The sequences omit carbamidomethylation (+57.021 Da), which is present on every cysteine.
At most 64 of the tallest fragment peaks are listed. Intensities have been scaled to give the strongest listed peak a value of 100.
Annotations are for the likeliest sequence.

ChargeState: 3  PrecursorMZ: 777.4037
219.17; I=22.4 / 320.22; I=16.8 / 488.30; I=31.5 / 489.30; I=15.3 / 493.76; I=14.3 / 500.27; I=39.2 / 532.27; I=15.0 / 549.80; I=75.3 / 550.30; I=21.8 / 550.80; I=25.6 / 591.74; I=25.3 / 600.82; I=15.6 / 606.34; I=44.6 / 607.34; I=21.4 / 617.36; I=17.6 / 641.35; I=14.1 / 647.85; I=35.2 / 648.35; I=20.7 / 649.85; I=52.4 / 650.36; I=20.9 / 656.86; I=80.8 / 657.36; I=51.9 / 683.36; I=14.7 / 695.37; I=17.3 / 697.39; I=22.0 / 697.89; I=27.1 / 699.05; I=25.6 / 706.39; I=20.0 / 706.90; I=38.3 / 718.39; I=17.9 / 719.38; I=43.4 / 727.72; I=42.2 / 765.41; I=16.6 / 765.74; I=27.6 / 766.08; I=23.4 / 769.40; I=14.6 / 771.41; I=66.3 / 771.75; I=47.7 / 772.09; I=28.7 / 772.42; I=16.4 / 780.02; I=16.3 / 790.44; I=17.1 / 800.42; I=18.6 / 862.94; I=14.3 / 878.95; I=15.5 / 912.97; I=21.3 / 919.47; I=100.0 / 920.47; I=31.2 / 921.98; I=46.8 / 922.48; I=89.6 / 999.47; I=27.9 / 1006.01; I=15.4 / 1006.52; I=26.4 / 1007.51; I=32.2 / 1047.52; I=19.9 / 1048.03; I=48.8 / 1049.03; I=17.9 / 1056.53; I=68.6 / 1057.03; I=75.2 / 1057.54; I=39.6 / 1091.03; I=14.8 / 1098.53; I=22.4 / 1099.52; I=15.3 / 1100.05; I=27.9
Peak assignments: 219.17 (y2 +SL) | 320.22 (y3 +T) | 488.30 (y5 +PA) | 790.44 (y8 +KSS) | 919.47 (y9 +E) | 769.40 (b7) | 999.47 (b9 +TE) | 500.27 (b9^2+) | 1098.53 (b10 +V) | 549.80 (b10^2+) | 606.34 (b11^2+ +I) | 656.86 (b12^2+ +T) | 706.39 (b13^2+ +V) | 921.98 (b17^2+) | 1006.52 (b19^2+ +PA) | 1057.03 (b20^2+ +T) | 697.39 (b13-H2O^2+) | 912.97 (b17-H2O^2+) | 1047.52 (b20-H2O^2+) | 1091.03 (b21-H2O^2+) | 1100.05 (b21^2+ or y21-H2O^2+) | 771.75 (prec-H2O^3+) | 920.47 (y9 iso1) | 1099.52 (b10 iso1)
Assignment: LGTREPDTEVITVEKSSPATSL
Match probability: 0.99
Protein: Bcl-2-like protein 13 (BCL2L13, Q9BXK5)
Protein positions: 355-376
Species: Homo sapiens
Neutral mass: 2329.189 Da

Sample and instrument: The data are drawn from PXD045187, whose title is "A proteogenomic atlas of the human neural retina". Sample source (organism): Homo sapiens. Experimental condition: material: neural retina; clinical group: healthy (no visual impairment). Proteolysis was carried out with chymotrypsin. Measurements were performed with timsTOF Pro 2 as the instrument. Fragment m/z values are accurate only to about 0.5.